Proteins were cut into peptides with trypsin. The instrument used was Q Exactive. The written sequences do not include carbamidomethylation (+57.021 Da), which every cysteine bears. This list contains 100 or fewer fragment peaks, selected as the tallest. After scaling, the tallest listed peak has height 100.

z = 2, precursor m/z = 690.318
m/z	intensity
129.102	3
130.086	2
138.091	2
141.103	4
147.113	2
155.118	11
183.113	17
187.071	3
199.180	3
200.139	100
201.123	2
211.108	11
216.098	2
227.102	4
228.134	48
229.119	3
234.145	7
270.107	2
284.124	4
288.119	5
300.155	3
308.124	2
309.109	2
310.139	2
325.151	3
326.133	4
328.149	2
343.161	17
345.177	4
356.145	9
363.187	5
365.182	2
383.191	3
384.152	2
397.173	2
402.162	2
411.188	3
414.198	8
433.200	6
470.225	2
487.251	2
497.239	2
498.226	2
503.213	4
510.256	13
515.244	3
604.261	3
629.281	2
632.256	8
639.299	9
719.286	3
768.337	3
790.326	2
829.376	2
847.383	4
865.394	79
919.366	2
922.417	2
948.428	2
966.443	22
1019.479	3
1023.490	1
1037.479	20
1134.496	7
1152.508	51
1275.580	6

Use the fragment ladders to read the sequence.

Precursor neutral mass is 1378.621 Da (m/z 690.318, charge state 2+).

y ladder (C-terminus first), start = water + proton (19.018):
y1 147.113: +128.095 = K
y2 234.145: +87.032 = S
y3 363.187: +129.042 = E
y4 510.256: +147.069 = F
y5 639.299: +129.043 = E
y6 768.337: +129.038 = E
y7 865.394: +97.057 = P
y8 966.443: +101.049 = T
y9 1037.479: +71.036 = A
y10 1152.508: +115.029 = D
From the last y ion to the whole peptide (MH+): 227.12 = a gap that fits A + R, or L/I + N, or Q + V (order open)

In the b series, reading runs from the N-terminus and begins at a proton (1.007):
b2 228.134: +227.127 = a gap that fits A + R, or L/I + N, or Q + V (order open)
b3 343.161: +115.027 = D
b4 414.198: +71.037 = A
b5 515.244: +101.046 = T

Reading, N- to C-terminus: [gap 227.127]DATPEEFESK (unresolved stretches are given as masses).

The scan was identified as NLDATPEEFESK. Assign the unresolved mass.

The gap of 227.127 is NL, calculated 227.127.
Calculated mass 1378.625 Da; observed 1378.621 Da.

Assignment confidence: firm, 99%
Explained peaks:
y1-H2O+	129.102
y1-NH3+	130.086
y1+	147.113
internal DA	187.071
a2+	200.139
internal LD-CO	201.123
b2-NH3+	211.108
internal PE	227.102
b2+	228.134
internal LD	229.119
y2+	234.145
internal DAT-H2O	270.107
internal DAT	288.119
internal LDA	300.155
internal TPE-H2O	310.139
b3-H2O+	325.151
b3-NH3+	326.133
internal TPE	328.149
b3+	343.161
y3-H2O+	345.177
internal PEE	356.145
y3+	363.187
b4-NH3+	397.173
b4+	414.198
y7++	433.200
a5+	487.251
b5-H2O+	497.239
internal PEEF	503.213
y4+	510.256
b5+	515.244
internal PEEFE	632.256
y5+	639.299
internal PEEFES	719.286
y6+	768.337
y7-H2O+	847.383
y7+	865.394
y8-H2O+	948.428
y8+	966.443
y9+	1037.479
y10-H2O+	1134.496
y10+	1152.508